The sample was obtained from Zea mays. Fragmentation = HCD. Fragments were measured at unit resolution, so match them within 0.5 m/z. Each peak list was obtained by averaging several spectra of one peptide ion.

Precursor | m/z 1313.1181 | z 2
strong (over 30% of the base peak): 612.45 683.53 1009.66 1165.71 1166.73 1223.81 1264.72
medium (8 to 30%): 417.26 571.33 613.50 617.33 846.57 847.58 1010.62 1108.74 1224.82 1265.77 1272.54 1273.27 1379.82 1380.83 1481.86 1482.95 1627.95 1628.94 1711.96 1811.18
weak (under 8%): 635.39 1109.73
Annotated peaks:
mz,ion
612.45,y6
613.50,y6 iso1
635.39,b6-NH3
683.53,y7
846.57,y8
847.58,y8 iso1
1009.66,y9
1010.62,y9 iso1
1108.74,y10
1109.73,y10 iso1
1165.71,y11
1166.73,y11 iso1
1264.72,y12
1265.77,y12 iso1
1379.82,y13
1380.83,y13 iso1
1627.95,y15
1628.94,y15 iso1
Sequence: QGDTSYAQM[Oxidation]FTDVGVYYAPGAVLR
Conf.: 90%
Alternatives: nothing close
Modifications: oxidation on M9 | Share of listed intensity explained: 76% | Bond coverage: 9 of 23